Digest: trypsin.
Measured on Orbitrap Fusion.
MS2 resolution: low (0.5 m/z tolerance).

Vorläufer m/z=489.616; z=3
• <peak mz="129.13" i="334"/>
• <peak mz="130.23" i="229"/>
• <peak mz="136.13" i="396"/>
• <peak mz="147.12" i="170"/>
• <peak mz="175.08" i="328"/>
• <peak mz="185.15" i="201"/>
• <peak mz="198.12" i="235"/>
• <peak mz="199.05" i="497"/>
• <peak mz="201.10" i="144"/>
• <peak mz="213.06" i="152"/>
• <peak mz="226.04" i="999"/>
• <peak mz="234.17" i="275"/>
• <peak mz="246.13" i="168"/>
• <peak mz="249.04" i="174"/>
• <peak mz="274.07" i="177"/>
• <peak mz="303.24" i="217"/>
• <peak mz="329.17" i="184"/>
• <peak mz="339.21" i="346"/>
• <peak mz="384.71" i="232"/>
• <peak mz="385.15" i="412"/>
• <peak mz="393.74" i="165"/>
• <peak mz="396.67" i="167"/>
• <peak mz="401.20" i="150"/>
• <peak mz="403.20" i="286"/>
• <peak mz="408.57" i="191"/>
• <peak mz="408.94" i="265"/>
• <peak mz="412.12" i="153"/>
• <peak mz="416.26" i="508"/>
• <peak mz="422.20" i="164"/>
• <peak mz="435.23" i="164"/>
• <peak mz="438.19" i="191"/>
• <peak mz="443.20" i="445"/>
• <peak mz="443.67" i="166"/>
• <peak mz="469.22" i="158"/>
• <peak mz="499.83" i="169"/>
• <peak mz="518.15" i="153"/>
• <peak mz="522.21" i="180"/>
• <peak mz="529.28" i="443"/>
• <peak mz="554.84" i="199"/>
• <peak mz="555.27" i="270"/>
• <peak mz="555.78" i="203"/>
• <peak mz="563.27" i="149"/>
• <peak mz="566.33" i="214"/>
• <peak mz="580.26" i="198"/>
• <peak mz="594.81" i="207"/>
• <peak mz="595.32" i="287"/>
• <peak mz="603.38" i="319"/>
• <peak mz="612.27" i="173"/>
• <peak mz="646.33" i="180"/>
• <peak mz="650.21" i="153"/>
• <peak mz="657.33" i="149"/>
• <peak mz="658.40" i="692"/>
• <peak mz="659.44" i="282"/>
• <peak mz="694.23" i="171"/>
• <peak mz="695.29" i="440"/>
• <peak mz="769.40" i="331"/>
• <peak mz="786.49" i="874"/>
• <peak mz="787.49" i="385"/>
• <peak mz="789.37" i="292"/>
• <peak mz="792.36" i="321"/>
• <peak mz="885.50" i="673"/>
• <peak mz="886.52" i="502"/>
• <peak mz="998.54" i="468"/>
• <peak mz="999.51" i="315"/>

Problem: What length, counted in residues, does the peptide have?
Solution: The peptide has 12 residues.

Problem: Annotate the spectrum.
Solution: 175.08 (y1), 303.24 (y2), 416.26 (y3), 529.28 (y4), 658.40 (y5), 786.49 (y6), 393.74 (y6++), 885.50 (y7), 443.20 (y7++), 998.54 (y8), 499.83 (y8++), 612.27 (y10++), 469.22 (b4), 226.04 (b2-H2O), 659.44 (y5 isotope), 787.49 (y6 isotope), 999.51 (y8 isotope)

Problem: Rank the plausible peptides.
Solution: ENPQIVQELLKR
Chance of being right: 99%
Not ruled out: none close

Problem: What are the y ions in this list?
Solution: y1, y2, y3, y4, y5, y6, y7, y8 and y10.

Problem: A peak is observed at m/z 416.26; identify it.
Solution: m/z 416.26 represents y3, namely the last 3 residues (LKR), charge 1+.

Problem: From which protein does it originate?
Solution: Serine--tRNA ligase (serS, Q10YR2), residues 9 to 20.

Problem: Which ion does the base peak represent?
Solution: m/z 226.04 is labelled b2-H2O, which refers to the first 2 residues (EN), charge 1+ after loss of water.